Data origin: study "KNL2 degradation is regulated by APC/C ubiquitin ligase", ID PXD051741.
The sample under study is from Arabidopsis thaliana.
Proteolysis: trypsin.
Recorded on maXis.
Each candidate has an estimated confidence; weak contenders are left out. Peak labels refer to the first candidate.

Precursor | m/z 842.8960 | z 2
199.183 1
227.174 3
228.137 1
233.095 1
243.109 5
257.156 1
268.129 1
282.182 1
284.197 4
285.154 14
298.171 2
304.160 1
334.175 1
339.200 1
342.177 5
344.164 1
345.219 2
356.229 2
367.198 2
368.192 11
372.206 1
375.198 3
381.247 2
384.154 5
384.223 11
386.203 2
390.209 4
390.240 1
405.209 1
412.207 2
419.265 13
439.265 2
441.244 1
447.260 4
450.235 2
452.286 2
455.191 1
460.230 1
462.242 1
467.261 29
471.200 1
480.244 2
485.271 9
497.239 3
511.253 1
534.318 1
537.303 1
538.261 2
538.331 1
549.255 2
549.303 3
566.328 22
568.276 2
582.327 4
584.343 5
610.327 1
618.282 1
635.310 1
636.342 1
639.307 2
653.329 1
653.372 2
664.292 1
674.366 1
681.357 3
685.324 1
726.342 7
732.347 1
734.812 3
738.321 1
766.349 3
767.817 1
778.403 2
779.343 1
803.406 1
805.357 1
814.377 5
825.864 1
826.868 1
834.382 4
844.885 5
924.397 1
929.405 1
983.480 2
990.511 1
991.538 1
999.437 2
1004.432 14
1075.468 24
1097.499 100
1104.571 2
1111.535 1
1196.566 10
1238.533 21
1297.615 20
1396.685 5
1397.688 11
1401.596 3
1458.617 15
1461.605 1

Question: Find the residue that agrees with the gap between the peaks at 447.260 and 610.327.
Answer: Gap 163.067: tyrosine (Y), residue mass 163.063.

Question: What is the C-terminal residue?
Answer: Arginine, symbol R.

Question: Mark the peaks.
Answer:
199.183  a2
227.174  b2
284.197  b3
304.160  y2
334.175  int(LGY)
375.198  y3
384.154  int(GYY)
419.265  a4
447.260  b4
455.191  int(GYYA)
497.239  int(LGYY)
538.261  y4
582.327  a5
610.327  b5
639.307  y5
681.357  b6
726.342  y6
834.382  p-NH3^2
1004.432  y8
1075.468  y9
1238.533  y10
1401.596  y11
1458.617  y12

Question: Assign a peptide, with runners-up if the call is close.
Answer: LLGYYAYDSTYAER (99%)

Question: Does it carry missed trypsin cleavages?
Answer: Missed sites: 0.

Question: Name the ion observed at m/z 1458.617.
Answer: The peak at m/z 1458.617 comes from y12, that is, the last 12 residues (GYYAYDSTYAER), charge 1+.

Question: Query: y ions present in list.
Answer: y2, y3, y4, y5, y6, y8, y9, y10, y11 and y12.